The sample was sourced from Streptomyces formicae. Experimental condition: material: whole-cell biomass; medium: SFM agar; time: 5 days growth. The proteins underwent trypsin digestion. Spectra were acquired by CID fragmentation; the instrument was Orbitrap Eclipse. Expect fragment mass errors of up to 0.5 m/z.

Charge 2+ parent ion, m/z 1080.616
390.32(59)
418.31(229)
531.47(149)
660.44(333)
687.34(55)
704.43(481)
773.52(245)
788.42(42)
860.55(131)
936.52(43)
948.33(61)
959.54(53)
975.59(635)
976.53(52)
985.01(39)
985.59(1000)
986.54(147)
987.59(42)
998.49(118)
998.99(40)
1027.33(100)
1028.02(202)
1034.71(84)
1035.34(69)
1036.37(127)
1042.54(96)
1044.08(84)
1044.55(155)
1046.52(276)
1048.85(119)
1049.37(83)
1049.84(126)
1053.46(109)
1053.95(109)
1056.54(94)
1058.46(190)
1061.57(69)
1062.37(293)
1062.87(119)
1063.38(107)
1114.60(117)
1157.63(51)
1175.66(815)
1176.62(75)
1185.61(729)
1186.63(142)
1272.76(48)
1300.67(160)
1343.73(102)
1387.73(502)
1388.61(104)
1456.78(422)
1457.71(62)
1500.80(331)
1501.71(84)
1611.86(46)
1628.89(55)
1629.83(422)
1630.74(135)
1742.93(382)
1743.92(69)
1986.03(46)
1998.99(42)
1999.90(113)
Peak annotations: [(390.32, "a1"), (418.31, "b1"), (531.47, "b2"), (660.44, "b3"), (687.34, "y6-17"), (704.43, "y6"), (773.52, "b4"), (860.55, "b5"), (975.59, "b6"), (976.53, "b6+i"), (985.59, "y9"), (986.54, "y9+i"), (1046.52, "b7"), (1114.60, "y10"), (1157.63, "b8-18"), (1175.66, "b8"), (1176.62, "b8+i"), (1185.61, "y11"), (1186.63, "y11+i"), (1272.76, "b9"), (1300.67, "y12"), (1343.73, "b10"), (1387.73, "y13"), (1388.61, "y13+i"), (1456.78, "b11"), (1457.71, "b11+i"), (1500.80, "y14"), (1501.71, "y14+i"), (1611.86, "y15-18"), (1629.83, "y15"), (1630.74, "y15+i"), (1742.93, "y16"), (1743.92, "y16+i"), (1986.03, "b16")]
Top candidate: (tmtpro)-LIEISDAEPALPYGIVR
Conf.: 0.99
PTMs: a TMTpro tag on the N-terminus
Intensity explained: 74%
Cleavages seen: 12 of 16
Protein match: Enolase (eno, A0A291QCA6)
Species: Streptomyces formicae
Order not shown by the fragments: P12-V16